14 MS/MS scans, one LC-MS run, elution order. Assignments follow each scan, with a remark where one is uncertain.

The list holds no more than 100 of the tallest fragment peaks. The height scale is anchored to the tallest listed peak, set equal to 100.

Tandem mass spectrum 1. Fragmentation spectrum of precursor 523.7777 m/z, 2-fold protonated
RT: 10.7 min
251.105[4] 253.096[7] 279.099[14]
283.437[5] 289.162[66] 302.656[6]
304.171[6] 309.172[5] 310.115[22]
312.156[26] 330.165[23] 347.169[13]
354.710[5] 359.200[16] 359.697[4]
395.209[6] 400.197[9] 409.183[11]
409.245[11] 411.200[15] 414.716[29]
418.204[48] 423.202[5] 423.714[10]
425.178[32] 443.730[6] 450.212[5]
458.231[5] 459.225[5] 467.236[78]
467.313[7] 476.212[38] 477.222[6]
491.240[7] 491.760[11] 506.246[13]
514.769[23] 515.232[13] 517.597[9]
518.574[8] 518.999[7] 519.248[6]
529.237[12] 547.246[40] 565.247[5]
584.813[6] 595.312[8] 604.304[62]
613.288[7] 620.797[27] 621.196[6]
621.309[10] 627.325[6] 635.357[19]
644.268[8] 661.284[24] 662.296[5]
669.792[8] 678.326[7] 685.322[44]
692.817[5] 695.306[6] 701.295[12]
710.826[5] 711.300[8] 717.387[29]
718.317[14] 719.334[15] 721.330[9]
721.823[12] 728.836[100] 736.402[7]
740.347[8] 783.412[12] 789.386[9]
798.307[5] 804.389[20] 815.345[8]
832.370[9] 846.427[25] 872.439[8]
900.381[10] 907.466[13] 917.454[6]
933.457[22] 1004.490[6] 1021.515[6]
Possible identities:
1. LSEIKEGDR (99%)
PTMs: none | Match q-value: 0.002 | Taxon: Myxococcus xanthus
Peak labels: y5++ (302.656); b3-H2O (312.156); b3 (330.165); y3 (347.169); y6++ (359.200); y7-H2O++ (414.716); y7++ (423.714); y8-H2O++ (458.231); y8++ (467.236); y4 (476.212); precursor-H2O++ (514.769); y5 (604.304); y6 (717.387); y7 (846.427); b8 (872.439); y8 (933.457)

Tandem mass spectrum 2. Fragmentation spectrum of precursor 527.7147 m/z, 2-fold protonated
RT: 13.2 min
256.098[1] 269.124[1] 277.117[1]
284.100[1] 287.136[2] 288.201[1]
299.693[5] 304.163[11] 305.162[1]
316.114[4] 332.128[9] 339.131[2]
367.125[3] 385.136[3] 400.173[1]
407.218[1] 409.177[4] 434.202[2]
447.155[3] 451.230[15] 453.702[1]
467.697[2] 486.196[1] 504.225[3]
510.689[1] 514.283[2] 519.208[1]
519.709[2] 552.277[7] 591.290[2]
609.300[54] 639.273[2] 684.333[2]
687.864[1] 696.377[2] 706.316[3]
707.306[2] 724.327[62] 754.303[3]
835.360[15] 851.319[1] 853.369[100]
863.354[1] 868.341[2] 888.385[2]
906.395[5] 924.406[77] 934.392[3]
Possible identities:
1. WNDGYDER (80%)
Peak labels: b2-NH3 (284.100); y2-NH3 (287.136); y2 (304.163); precursor-NH3++ (519.208); y5 (639.273); y6 (754.303); y7-NH3 (851.319); y7 (868.341)

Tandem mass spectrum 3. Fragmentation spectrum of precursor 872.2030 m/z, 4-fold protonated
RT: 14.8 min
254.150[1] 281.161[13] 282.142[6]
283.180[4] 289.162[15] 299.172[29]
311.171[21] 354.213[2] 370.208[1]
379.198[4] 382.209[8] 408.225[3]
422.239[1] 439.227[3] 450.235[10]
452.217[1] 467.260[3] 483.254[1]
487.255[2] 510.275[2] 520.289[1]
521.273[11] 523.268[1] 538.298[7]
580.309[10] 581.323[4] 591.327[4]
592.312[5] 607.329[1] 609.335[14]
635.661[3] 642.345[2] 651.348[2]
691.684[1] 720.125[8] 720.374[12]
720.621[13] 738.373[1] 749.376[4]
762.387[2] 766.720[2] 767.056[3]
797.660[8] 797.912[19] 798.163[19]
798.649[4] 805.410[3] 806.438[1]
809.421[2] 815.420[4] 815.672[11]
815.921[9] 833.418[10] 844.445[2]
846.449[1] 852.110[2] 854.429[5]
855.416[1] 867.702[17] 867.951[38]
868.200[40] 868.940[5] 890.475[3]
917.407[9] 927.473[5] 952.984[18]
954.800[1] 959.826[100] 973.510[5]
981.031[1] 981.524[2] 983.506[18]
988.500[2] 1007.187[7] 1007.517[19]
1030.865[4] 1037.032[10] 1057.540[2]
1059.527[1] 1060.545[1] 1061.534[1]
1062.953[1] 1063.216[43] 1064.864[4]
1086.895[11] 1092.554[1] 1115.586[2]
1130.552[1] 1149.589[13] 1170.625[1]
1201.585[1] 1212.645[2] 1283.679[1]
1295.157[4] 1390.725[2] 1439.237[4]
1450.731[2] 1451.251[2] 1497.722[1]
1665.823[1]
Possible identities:
1. QVAPAAAPPEQKPQPAPAAPAPQAAAK[+14.0157]PASSGGGDNR (90%)
PTMs: methylation on K27 | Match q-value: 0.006 | Taxon: Myxococcus xanthus
Peak labels: b3-H2O (281.161); b3-NH3 (282.142); y2 (289.162); b3 (299.172); APAA internal (311.171); QKP internal (354.213); b4-NH3 (379.198); PAAAP internal (408.225); PQAAA internal (439.227); b5-NH3 (450.235); PPEQ internal (452.217); b5 (467.260); PEQK internal (483.254); b6-H2O (520.289); b6-NH3 (521.273); b6 (538.298); PPEQK internal (580.309); b7-H2O (591.327); b7-NH3 (592.312); b7 (609.335); y21+++ (635.661); y23+++ (691.684); y16++ (749.376); y25+++ (766.720); y25+++ M+1 (767.056); y34++++ (797.660); y34++++ M+1 (797.912); y34++++ M+2 (798.163); y26+++ (809.421); y35++++ (815.420); y35++++ M+1 (815.672); y35++++ M+2 (815.921); y18++ (833.418); y27+++ (852.110); precursor-H2O++++ (867.702); precursor-NH3++++ (867.951); precursor-NH3++++ M+1 (868.200); y19++ (868.940); y10 (917.407); y29+++ (927.473); y21++ (952.984); y30+++ (959.826); y31+++ (983.506); y22++ (988.500); y32+++ (1007.187); y32+++ M+1 (1007.517); y33+++ (1030.865); y23++ (1037.032); y11 (1059.527); b11 (1060.545); y34+++ (1063.216); y35+++ (1086.895); y24-NH3++ (1092.554); y12 (1130.552); y25++ (1149.589); b12-H2O (1170.625); y13 (1201.585); y29++ (1390.725); y30++ (1439.237); y16 (1497.722); y18 (1665.823)

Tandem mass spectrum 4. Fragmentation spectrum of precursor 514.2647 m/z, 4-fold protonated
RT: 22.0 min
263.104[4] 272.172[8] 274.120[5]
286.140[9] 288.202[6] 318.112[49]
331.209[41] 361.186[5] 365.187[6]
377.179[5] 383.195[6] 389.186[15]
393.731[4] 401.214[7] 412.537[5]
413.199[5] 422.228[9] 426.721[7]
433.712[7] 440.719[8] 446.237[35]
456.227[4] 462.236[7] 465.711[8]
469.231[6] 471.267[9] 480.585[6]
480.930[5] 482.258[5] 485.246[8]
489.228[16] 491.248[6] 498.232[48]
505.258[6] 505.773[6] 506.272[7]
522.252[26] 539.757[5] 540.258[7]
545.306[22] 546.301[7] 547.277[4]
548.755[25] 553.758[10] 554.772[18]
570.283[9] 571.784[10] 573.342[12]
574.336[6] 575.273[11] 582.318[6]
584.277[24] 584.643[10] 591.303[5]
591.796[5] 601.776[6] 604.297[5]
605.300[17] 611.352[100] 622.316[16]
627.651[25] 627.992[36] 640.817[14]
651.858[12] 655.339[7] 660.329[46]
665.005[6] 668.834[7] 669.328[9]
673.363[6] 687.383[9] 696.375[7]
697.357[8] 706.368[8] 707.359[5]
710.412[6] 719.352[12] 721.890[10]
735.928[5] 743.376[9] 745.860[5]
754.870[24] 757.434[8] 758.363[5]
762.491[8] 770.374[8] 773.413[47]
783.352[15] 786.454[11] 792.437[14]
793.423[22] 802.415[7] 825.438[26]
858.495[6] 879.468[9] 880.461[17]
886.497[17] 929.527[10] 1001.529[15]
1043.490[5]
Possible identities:
1. ATETLRDAGHDIIDVDGVR as its M+1 isotope (99%)
PTMs: none | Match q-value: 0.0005 | Taxon: Myxococcus xanthus
Peak labels: y3 (331.209); y4 (446.237); y5 (545.306); b11-H2O++ (575.273); b11++ (584.277); y16+++ (584.643); y17+++ (627.651); b12++ (640.817); b6-NH3 (655.339); y6 (660.329); b13++ (697.357); b14-H2O++ (745.860); b14++ (754.870); b7-NH3 (770.374); y7 (773.413); y8 (886.497); y9 (1001.529)

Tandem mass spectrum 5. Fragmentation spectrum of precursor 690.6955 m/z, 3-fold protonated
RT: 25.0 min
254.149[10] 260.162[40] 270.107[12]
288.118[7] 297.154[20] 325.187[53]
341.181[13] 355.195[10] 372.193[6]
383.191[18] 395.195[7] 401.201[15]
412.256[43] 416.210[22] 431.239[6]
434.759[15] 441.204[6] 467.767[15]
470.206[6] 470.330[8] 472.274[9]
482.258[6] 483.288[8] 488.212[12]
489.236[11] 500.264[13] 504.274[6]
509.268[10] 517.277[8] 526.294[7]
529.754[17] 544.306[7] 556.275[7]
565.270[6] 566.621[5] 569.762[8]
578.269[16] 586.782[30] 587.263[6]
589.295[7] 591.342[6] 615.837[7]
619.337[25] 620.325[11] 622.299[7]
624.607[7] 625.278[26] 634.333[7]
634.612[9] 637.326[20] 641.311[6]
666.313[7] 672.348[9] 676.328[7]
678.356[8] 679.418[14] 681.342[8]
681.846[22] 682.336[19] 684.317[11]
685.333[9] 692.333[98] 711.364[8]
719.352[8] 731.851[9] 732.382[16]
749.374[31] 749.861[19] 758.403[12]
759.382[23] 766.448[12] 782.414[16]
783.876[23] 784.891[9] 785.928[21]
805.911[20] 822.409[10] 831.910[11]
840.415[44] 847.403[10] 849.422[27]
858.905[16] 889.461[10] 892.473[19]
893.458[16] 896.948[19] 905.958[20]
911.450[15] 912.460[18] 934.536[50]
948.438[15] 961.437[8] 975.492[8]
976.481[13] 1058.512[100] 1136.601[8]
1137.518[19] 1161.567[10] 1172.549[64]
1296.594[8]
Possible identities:
1. TGGRPELAEKEEAEISILQ (75%)
Peak labels: y2 (260.162); b4 (372.193); b8-NH3++ (383.191); b13-NH3++ (676.328); b7 (711.364); b14++ (749.374); b8 (782.414); b15++ (805.911); b16-H2O++ (840.415); b16++ (849.422); b9-H2O (893.458); b17-H2O++ (896.948); b17++ (905.958); b9 (911.450)

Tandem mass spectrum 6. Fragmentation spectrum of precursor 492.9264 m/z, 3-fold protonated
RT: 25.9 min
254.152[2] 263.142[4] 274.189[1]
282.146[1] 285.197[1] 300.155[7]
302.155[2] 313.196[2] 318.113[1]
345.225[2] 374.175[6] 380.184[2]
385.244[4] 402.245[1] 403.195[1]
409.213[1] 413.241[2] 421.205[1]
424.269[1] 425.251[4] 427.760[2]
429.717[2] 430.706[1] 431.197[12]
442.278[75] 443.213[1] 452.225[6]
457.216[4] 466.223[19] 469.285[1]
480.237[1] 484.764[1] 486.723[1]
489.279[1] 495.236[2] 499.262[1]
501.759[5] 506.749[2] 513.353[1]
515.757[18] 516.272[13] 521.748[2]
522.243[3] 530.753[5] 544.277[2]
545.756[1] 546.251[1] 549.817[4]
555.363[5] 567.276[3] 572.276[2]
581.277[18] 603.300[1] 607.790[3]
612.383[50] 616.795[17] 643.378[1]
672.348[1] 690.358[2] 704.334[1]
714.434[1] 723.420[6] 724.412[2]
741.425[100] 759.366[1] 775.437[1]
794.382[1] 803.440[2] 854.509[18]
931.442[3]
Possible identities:
1. ATQDIHGAHVMALL (40%)
Peak labels: b9-H2O++ (457.216); b9++ (466.223); b10-H2O++ (506.749); b10++ (515.757); b11-H2O++ (572.276); b11++ (581.277); b12-H2O++ (607.790); b12++ (616.795); b8 (794.382); b9 (931.442)

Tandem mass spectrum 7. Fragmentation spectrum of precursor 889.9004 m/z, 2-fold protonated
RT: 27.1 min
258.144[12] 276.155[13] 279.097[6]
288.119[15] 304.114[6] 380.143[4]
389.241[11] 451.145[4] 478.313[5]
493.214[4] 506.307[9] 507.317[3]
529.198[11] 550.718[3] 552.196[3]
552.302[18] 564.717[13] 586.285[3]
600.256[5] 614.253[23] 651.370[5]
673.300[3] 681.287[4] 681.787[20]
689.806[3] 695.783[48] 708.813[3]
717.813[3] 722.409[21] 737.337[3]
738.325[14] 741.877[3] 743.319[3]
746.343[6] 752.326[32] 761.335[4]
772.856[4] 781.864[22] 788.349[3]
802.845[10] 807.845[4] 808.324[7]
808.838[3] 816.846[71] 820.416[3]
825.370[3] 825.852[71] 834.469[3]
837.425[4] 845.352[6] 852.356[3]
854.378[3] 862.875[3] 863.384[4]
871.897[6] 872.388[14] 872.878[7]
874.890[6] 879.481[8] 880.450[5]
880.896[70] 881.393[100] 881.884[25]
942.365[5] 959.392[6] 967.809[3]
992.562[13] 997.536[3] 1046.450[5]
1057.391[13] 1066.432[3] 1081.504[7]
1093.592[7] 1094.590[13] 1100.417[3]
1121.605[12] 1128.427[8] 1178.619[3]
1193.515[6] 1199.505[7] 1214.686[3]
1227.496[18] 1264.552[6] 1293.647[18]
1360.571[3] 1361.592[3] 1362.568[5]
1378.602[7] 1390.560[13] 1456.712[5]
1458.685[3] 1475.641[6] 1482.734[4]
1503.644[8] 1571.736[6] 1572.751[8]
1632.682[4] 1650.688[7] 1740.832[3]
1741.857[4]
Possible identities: none found

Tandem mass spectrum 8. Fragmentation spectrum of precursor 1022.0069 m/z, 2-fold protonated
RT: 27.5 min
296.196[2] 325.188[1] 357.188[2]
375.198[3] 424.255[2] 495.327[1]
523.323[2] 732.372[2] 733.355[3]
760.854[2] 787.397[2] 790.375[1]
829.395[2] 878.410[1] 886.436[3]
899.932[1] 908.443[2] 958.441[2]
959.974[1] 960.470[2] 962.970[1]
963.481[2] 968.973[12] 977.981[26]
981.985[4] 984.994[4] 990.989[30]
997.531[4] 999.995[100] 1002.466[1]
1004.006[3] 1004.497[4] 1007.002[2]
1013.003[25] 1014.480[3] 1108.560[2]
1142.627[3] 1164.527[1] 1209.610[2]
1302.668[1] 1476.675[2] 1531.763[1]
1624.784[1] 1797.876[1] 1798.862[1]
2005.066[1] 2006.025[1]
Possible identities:
1. AGVPVVPGTTEPIPSVEEAR with a calcium ion in place of two protons (+37.947 Da); the site is not settled (40%)
Peak labels: VPV internal (296.196); b4 (325.188); y3-H2O (357.188); y3 (375.198); b5 (424.255); a6 (495.327); b6 (523.323); y14++ (760.854); y7 (787.397); y17-NH3++ (899.932); y17++ (908.443); y19-NH3++ (977.981); y9 (997.531); precursor-H2O++ (1013.003); y10 (1164.527); b18 (1797.876); y17-NH3 (1798.862)

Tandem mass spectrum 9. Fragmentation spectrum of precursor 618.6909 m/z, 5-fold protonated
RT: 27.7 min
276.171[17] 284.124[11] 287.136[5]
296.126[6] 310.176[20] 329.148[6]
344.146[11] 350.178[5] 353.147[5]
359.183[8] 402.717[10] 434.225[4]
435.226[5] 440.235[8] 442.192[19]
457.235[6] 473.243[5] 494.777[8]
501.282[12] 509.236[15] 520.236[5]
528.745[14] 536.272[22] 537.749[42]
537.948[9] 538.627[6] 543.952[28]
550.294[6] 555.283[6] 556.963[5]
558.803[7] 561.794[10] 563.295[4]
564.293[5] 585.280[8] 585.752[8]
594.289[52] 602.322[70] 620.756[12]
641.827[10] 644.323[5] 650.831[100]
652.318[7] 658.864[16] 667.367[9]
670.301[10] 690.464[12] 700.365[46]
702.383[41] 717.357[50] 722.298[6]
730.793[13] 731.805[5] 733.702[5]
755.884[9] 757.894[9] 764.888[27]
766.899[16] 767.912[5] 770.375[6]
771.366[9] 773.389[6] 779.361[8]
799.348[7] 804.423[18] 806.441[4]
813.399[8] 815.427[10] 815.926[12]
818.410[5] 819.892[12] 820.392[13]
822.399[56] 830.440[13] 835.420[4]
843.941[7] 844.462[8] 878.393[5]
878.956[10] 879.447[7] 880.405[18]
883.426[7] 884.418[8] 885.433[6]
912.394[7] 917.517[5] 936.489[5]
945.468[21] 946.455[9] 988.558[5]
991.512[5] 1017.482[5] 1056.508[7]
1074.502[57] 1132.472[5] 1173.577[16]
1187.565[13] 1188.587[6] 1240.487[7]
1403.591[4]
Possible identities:
1. N[+0.9840]NVNC[+57.0215]TAHAGEAYGPESISQAIHNLGAHR (60%)
2. NN[+0.9840]VNC[+57.0215]TAHAGEAYGPESISQAIHNLGAHR (35%)
Too few site-determining ions to place the modification firmly.
Taxon: Myxococcus xanthus
Peak labels (top candidate): GPE internal (284.124); SQA internal (287.136); b3 (329.148); y7++ (402.717); y4 (440.235); y9++ (494.777); y15+++ (543.952); y10-NH3++ (550.294); y10++ (558.803); y11++ (602.322); b12++ (620.756); y12++ (658.864); y6 (667.367); y13++ (702.383); b14++ (730.793); y14-H2O++ (757.894); y14++ (766.899); y7 (804.423); y15++ (815.427); y15++ M+1 (815.926); y16-NH3++ (835.420); y16++ (843.941); y8 (917.517); y9 (988.558); b12 (1240.487); b13 (1403.591)

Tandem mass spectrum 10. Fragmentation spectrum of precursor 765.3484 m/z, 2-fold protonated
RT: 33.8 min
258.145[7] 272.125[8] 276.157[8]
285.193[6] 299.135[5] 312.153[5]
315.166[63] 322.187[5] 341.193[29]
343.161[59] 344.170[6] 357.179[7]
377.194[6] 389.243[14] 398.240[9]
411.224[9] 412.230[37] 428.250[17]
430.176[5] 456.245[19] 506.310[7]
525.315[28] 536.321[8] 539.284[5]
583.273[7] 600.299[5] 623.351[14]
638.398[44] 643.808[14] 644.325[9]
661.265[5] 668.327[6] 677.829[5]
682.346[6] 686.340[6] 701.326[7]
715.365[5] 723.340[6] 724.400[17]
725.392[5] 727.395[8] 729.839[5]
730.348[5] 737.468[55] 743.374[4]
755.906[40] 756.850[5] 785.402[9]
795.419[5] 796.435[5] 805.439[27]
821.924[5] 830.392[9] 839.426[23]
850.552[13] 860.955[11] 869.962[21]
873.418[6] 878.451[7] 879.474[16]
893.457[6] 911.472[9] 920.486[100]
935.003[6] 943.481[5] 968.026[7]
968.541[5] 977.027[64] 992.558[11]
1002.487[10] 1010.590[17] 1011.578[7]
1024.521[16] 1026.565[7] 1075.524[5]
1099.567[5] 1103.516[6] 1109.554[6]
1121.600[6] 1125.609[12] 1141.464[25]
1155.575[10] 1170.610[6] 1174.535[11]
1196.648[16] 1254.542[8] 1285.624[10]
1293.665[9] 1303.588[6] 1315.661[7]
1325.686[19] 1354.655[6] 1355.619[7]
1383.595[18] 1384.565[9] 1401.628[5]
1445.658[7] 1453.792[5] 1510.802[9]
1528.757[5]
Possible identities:
1. AGDMMTQIVGDLEK + a sodium ion in place of a proton (+21.982 Da) (site open) (40%)
Peak labels: y2-H2O (258.145); y2 (276.157); y3 (389.243); y5 (583.273); y11++ (643.808); y6 (682.346); y12++ (701.326); y13++ (729.839); precursor-NH3++ (756.850); y7 (795.419); y9 (1024.521); b11 (1141.464); y10 (1155.575); b12 (1254.542); b13 (1383.595); y12 (1401.628)

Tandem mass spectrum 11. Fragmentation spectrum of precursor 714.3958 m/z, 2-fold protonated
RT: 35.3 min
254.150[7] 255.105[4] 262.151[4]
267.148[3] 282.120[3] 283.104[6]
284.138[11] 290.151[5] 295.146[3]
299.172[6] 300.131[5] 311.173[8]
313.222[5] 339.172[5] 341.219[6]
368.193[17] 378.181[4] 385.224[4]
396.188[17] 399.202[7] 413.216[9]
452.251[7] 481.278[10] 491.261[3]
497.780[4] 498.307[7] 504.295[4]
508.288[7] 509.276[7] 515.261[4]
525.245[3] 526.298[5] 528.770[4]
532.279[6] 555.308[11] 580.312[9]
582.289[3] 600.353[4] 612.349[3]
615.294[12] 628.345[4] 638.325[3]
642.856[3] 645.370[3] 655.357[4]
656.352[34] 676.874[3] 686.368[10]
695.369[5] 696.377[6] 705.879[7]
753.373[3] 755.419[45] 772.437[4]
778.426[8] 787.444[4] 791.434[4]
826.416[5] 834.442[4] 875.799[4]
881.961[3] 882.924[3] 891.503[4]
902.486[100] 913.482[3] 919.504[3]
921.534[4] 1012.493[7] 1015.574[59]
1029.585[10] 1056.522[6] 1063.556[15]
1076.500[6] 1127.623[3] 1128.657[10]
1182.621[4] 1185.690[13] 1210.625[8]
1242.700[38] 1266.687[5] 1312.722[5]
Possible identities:
1. GQGGLLFVTRPWP (99%)
PTMs: none | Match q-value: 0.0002 | Taxon: Myxococcus xanthus
Peak labels: b4-H2O (282.120); b4-NH3 (283.104); y2-H2O (284.138); b4 (300.131); GGLL internal (341.219); b5-NH3 (396.188); y3 (399.202); b5 (413.216); a6 (498.307); FVTR internal (504.295); y8++ (508.288); b6-NH3 (509.276); b6 (526.298); y4 (555.308); b7-H2O (655.357); y5 (656.352); y12-H2O++ (676.874); precursor-NH3++ (705.879); y6 (755.419); b8 (772.437); y7 (902.486); y8 (1015.574); b10 (1029.585); y9 (1128.657); y10 (1185.690); y11 (1242.700); b12 (1312.722)

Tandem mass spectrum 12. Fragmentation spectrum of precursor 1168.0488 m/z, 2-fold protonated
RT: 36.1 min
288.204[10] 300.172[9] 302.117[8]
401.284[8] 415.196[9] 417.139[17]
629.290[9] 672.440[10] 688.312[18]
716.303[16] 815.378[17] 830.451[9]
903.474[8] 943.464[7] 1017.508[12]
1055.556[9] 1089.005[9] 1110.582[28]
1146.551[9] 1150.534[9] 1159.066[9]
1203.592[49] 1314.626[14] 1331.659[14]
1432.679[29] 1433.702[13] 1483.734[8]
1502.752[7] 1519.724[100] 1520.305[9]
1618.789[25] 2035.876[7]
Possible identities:
1. LWDDWVSTQGEDDDASLLIR as its M+1 isotope (99%)
PTMs: none | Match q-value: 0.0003 | Taxon: Myxococcus xanthus
Peak labels: y2 (288.204); b2 (300.172); y3 (401.284); b3 (415.196); WDD internal (417.139); y6 (672.440); a5 (688.312); b5 (716.303); b6 (815.378); y9 (1017.508); y10 (1146.551); y11 (1203.592); y12-NH3 (1314.626); y12 (1331.659); y13 (1432.679); y14 (1519.724); y15 (1618.789)

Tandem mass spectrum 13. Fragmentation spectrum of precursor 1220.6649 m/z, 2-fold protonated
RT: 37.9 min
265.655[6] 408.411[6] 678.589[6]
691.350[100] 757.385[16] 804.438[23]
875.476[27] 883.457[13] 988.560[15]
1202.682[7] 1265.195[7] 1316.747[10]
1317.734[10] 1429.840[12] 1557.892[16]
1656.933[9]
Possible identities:
1. IQLN[+0.9840]GQEVQLNTLLALPAGQYR (80%)
2. IQ[+0.9840]LNGQEVQLNTLLALPAGQYR (5%)
Taxon: Myxococcus xanthus
Peak labels (top candidate): y6 (691.350); y7 (804.438); y8 (875.476); b8 (883.457); y9 (988.560); y11 (1202.682); y12 (1316.747); y13 (1429.840); y14 (1557.892); y15 (1656.933)

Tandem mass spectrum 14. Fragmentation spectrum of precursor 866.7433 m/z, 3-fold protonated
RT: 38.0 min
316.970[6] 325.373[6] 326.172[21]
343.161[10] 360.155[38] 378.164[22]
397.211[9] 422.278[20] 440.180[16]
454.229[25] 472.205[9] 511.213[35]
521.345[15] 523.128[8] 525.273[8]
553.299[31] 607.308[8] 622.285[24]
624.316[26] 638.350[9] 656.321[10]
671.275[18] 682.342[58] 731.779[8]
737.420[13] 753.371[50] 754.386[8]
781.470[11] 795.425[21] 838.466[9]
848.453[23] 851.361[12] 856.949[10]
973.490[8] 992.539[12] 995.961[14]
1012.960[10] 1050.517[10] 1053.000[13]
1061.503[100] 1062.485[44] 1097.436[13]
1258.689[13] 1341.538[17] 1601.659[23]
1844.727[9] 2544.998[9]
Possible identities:
1. ETFVPPVKVPYPFMDNDPNEGAI + a sodium ion in place of a proton (+21.982 Da) (site open) (40%)
Peak labels: b3-H2O (360.155); b3 (378.164); PPVK internal (422.278); PPVKV internal (521.345); y6 (622.285); y8 (851.361); y18++ (1012.960); y19-NH3++ (1053.000); y19++ (1061.503); y10 (1097.436); y12 (1341.538); y14 (1601.659)

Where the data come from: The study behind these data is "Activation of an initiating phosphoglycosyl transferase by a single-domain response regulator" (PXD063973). Taxon: Myxococcus xanthus DK 1622. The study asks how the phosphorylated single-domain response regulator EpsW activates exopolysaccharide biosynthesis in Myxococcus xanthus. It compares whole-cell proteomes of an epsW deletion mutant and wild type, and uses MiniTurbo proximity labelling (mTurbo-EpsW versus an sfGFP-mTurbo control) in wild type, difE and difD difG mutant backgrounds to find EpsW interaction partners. Recorded for this sample: strain: DK1622 background; material: cells. Enzyme used for proteolysis: trypsin. Data were collected with HCD fragmentation on Orbitrap Exploris 480.